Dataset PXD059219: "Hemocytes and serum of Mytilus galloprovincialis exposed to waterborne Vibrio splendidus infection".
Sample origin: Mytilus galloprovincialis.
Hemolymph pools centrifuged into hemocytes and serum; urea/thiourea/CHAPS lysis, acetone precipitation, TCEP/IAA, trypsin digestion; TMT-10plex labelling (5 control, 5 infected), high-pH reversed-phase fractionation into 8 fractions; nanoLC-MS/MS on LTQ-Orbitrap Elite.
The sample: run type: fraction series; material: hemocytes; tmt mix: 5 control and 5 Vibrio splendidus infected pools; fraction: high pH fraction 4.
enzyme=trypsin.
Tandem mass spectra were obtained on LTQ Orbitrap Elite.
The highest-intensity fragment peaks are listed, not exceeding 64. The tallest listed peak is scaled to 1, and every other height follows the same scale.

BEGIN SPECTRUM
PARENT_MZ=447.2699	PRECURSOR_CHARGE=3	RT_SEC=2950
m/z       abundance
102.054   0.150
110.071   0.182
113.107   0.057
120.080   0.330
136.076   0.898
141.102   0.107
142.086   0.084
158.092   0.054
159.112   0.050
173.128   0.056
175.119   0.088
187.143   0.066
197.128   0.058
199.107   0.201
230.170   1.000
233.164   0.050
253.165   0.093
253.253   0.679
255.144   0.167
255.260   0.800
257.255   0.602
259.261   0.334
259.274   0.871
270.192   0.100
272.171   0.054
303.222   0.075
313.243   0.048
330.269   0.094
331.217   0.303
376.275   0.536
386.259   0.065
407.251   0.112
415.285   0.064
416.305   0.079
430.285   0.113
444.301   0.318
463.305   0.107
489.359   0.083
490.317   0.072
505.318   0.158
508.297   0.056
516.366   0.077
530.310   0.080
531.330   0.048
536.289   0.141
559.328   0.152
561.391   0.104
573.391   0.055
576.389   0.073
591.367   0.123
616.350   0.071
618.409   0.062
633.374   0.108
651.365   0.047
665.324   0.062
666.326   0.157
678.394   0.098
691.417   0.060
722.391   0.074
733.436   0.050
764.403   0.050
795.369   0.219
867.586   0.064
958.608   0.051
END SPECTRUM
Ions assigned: 376.28 y1 | 489.36 y2 | 576.39 y3 | 691.42 y4 | 270.19 b2 | 407.25 b3 | 536.29 b4 | 764.40 b6 | 253.17 b2-NH3 | 508.30 a4 | 102.05 imm. E | 110.07 imm. H | 230.17 whole tag
Putative peptide: IRHELDSLK(tmt)
Chance of being right: 90%
Modifications: a TMT 6/10/11-plex tag on K9
Chemical formula: C56[13C]4H103N16[15N]O17
Backbone bonds with an ion: 7 of 8
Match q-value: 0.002
Protein match: CD2-associated protein (MGAL_10B038429, A0A8B6DVJ3)
Species: Mytilus galloprovincialis